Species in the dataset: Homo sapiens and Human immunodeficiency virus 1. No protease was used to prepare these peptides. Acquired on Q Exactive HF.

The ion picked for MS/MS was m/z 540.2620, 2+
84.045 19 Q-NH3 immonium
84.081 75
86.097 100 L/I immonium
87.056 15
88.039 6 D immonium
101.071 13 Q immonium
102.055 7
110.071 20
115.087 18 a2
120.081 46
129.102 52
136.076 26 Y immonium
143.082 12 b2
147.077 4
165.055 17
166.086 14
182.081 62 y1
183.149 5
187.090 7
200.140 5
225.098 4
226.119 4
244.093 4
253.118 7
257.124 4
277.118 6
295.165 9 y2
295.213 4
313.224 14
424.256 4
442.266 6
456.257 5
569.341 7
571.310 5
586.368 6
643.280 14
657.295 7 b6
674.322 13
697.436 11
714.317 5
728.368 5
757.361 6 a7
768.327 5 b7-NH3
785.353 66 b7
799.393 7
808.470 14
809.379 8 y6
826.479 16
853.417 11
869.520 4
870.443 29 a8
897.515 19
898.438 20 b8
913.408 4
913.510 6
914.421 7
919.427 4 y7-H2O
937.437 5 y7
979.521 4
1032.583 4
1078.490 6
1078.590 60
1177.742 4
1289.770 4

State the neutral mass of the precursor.
It comes to 1078.509 Da, via (m/z − 1.00728) × 2.

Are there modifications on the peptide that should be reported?
No.

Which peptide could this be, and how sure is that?
* AAQDRDQIY, 99%
Likely co-fragmented peptide: KALEENNNF [z=2] - y1 166.086, b2 200.140, b3 313.224, b4 442.266, b5 571.310, b7 799.393